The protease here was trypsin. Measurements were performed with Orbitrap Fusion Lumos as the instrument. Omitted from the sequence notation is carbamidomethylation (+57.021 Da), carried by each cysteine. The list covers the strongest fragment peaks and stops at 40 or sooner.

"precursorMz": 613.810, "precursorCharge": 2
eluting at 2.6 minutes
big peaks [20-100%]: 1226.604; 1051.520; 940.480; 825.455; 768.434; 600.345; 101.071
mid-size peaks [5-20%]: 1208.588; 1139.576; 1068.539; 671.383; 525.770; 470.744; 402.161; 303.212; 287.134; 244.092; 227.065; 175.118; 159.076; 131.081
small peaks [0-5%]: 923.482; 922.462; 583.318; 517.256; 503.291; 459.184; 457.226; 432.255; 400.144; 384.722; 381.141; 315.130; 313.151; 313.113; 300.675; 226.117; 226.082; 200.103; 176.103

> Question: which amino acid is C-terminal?
Residue: arginine (R).

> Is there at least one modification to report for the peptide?
No, there is none to report.

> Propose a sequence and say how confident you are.
SAQDGPAPAEKR
How sure: very high

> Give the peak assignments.
175.118 y1, 303.212 y2, 432.255 y3, 503.291 y4, 600.345 y5, 671.383 y6, 768.434 y7, 384.722 y7^2, 825.455 y8, 940.480 y9, 470.744 y9^2, 1068.539 y10, 1139.576 y11, 159.076 b2, 287.134 b3, 402.161 b4, 459.184 b5, 583.318 y5-NH3, 922.462 y9-H2O, 1051.520 y10-NH3, 525.770 y10-H2O^2, 131.081 a2, 1226.604 prec, 200.103 internal AQ, 226.117 internal GPA, 244.092 internal QD, 315.130 internal AQD, 101.071 immonium Q